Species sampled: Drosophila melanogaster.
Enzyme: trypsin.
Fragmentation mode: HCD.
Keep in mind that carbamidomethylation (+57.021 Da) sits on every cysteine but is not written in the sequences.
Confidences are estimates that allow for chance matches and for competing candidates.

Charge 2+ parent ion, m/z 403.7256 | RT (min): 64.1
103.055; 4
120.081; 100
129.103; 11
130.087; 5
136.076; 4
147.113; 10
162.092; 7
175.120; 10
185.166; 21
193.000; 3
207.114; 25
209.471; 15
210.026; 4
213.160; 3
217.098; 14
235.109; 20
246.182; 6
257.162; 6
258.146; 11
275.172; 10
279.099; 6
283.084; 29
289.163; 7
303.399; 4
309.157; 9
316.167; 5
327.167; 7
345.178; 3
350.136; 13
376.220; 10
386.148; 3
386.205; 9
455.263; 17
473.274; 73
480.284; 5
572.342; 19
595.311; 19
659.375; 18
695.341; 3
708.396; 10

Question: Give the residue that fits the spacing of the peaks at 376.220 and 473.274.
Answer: Here the gap is 97.054, a match for proline (P) with its residue mass of 97.053.

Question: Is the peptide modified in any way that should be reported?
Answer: The answer is no.

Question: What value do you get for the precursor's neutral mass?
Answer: It is 805.437 Da, since (m/z − 1.00728) × 2 gives that value.

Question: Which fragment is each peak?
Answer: 120.081 = immonium F, 129.103 = y1-H2O, 130.087 = y1-NH3, 147.113 = y1, 207.114 = a2, 217.098 = b2-H2O, 235.109 = b2, 257.162 = y2-H2O, 258.146 = y2-NH3, 275.172 = y2, 309.157 = int. PTQ-H2O, 316.167 = b3-H2O, 327.167 = int. PTQ, 376.220 = y3, 455.263 = y4-H2O, 473.274 = y4, 572.342 = y5, 659.375 = y6

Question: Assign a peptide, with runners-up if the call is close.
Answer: FSVPTQK, secure

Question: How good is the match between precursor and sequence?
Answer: A theoretical m/z of 403.7240 puts the error at +4.0 ppm.